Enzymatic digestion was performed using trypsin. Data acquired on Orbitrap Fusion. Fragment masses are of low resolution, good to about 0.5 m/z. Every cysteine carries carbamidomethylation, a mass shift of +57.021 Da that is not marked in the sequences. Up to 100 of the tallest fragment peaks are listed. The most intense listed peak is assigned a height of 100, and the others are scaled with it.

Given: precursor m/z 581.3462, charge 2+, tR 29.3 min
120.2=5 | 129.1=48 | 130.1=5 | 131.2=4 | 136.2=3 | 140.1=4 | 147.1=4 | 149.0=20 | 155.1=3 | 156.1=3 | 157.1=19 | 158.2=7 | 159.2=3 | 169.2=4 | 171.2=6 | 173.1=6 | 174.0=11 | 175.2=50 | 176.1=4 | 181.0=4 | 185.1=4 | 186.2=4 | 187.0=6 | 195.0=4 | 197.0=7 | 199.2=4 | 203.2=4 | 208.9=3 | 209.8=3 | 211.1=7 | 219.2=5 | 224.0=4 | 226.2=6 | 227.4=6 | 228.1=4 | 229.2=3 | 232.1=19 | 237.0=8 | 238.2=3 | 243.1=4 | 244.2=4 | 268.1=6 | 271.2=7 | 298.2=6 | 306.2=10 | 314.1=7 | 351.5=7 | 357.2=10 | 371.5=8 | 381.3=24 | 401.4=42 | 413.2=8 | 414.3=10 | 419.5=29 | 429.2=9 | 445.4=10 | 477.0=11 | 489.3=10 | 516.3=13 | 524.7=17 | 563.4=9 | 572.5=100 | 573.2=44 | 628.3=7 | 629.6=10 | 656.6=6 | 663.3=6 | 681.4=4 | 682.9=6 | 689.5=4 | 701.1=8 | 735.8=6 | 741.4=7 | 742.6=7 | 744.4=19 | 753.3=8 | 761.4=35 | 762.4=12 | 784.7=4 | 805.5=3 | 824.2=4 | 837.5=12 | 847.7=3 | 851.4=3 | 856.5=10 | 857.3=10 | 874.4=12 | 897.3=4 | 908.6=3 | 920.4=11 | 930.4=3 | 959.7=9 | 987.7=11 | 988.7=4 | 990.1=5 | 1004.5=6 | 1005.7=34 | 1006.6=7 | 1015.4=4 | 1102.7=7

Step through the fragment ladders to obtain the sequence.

The precursor at m/z 581.3462, charge 2+, has a neutral mass of 1160.678 Da.

y series, C-terminal residue first, counted from water plus a proton (19.018):
y1 175.2: +156.2 = R
y3 401.4: +226.2 = a gap that may be E + P, or L/I + L/I (this step gives no order)
y4 516.3: +114.9 = D
y5 629.6: +113.3 = L/I
y7 837.5: +207.9 = a gap that may be A + H (this step gives no order)
y8 908.6: +71.1 = A
y9 1005.7: +97.1 = P
Gap between the last y ion and the whole peptide (MH+): 156.0 = R

From the N-terminus, the b series, with one proton (1.007) as its origin:
b ion 761.4: +760.4 = a stretch of undetermined residues
b ion 874.4: +113.0 = L/I
b ion 987.7: +113.3 = L/I
Interval from the last b ion to the full peptide (MH+ less H2O): 156.0 = R

Partial sequence: RPA[207.9 Da]LDLLR. L = Leu or Ile.

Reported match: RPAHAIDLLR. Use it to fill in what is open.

- HA: calculated 208.096, observed 207.9
Peptide mass: 1160.678 Da (calculated).

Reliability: 0.99
Interpreted peaks: 572.5 [p-H2O²⁺]; 175.2 [y1]; 129.1 [a1]; 573.2 [p-NH3²⁺]; 401.4 [y3]; 761.4 [b7]; 1005.7 [y9]; 419.5 [y7²⁺]; 381.3 [b7²⁺]; 157.1 [y1-H2O]; 744.4 [b7-NH3]; 516.3 [y4]; 874.4 [b8]; 762.4 [b7 iso1]; 837.5 [y7]; 987.7 [b9]; 445.4 [b4-NH3]; 629.6 [y5]; 856.5 [b8-H2O]; 959.7 [a9]; 1006.6 [y9 iso1]; 271.2 [y2-NH3]; 226.2 [a2]; 908.6 [y8]